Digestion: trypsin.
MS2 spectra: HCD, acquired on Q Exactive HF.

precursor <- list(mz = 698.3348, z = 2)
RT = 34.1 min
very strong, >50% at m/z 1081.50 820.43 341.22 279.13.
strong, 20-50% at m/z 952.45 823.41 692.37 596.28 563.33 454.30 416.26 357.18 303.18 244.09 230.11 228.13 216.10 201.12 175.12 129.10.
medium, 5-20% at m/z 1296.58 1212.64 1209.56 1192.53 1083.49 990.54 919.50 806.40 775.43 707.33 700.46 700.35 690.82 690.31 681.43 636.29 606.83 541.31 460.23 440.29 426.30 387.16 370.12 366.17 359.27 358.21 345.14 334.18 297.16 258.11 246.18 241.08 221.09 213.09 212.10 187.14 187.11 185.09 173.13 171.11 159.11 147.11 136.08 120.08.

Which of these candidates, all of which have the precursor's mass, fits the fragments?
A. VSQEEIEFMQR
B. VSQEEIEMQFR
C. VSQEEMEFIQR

VSQEEMEFIQR, candidate C.

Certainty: very high
Annotated peaks:
- y1, 175.12
- y2, 303.18
- y3, 416.26
- y4, 563.33
- y5, 692.37
- y6, 823.41
- y7, 952.45
- y8, 1081.50
- y9, 1209.56
- y10, 1296.58
- b2, 187.11
- y9-NH3, 1192.53
- y9-H2O(2+), 596.28
- b3-H2O, 297.16
- a2, 159.11
- SQE internal, 345.14
- F immonium, 120.08